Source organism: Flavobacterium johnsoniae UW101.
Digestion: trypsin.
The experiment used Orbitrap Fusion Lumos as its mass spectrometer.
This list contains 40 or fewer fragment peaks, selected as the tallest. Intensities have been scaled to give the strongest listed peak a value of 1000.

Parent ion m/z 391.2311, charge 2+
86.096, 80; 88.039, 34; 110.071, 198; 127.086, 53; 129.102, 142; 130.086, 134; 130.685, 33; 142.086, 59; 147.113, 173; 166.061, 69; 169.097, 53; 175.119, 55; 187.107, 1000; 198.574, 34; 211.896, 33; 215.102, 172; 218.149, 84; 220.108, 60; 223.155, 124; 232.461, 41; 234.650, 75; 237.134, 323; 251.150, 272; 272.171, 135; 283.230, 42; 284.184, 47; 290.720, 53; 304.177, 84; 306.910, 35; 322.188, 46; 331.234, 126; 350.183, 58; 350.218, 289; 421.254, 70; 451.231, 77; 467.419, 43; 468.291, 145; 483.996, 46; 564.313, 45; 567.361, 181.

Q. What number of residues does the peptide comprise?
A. Peptide length = 7 residues.

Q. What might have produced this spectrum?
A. DVVHLAK, probability 0.98

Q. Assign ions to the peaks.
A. 86.096 [immonium L/I], 88.039 [a1], 110.071 [immonium H], 129.102 [y1-H2O], 130.086 [y1-NH3], 147.113 [y1], 187.107 [a2], 215.102 [b2], 218.149 [y2], 223.155 [internal HL-CO], 234.650 [y4(2+)], 237.134 [internal VH], 251.150 [internal HL], 284.184 [y5(2+)], 322.188 [internal HLA], 331.234 [y3], 350.218 [internal VHL], 421.254 [internal VHLA], 451.231 [b4], 468.291 [y4], 564.313 [b5], 567.361 [y5]

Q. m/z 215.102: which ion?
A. Assignment for m/z 215.102: b2, i.e. the first 2 residues (DV), charge 1+.

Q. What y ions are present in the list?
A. y1, y2, y3, y4 and y5.